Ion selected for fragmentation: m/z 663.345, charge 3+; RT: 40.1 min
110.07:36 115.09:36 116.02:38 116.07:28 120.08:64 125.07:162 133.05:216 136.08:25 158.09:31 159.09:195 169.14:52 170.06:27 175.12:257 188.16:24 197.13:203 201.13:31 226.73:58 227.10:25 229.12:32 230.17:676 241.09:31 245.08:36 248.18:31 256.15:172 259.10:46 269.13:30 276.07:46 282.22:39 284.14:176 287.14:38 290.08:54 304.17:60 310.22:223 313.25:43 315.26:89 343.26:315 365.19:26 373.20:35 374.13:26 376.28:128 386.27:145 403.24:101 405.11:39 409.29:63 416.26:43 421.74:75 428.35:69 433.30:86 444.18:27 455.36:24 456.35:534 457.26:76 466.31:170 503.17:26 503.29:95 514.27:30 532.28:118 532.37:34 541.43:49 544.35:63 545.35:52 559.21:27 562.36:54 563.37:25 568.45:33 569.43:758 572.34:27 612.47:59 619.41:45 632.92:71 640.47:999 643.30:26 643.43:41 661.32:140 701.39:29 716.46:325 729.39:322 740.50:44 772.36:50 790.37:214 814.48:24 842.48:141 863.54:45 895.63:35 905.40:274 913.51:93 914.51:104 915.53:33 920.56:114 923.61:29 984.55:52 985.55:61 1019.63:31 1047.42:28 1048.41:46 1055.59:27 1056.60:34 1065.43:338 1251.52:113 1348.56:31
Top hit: (tmt)-LILAPWC(cam)DEEEVER 99%
Modifications: a TMT 6/10/11-plex tag on the N-terminus and carbamidomethylation on C7 | Calculated mass: 1986.9924 Da | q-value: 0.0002 | Residues whose order the peaks leave open: none
Fragment ions:
  175.12 y1 +R
  304.17 y2 +E
  403.24 y3 +V
  532.28 y4 +E
  661.32 y5 +E
  790.37 y6 +E
  905.40 y7 +D
  1065.43 y8 +C(cam)
  1251.52 y9 +W
  1348.56 y10 +P
  343.26 b1 +(tmt)-L
  456.35 b2 +I
  569.43 b3 +L
  640.47 b4 +A
  923.61 b6 +PW
  158.09 y1-NH3
  287.14 y2-NH3
  514.27 y4-H2O
  772.36 y6-H2O
  1047.42 y8-H2O
  1048.41 y8-NH3
  315.26 a1
  428.35 a2
  541.43 a3
  612.47 a4
  201.13 int(EV-CO)
  229.12 int(EV)
  241.09 int(EE-H2O)
  245.08 int(DE)
  256.15 int(PW-CO)
  259.10 int(EE)
  276.07 int(C(cam)D)
  284.14 int(PW)
  374.13 int(DEE)
  405.11 int(C(cam)DE)
  444.18 int(PWC(cam))
  503.17 int(DEEE)
  559.21 int(PWC(cam)D)
  133.05 immonium C(cam)
  159.09 immonium W
  230.17 cleaved tag

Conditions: Species of origin: Arabidopsis thaliana. Enzymatic digestion was performed using trypsin. Acquisition: HCD on Q Exactive.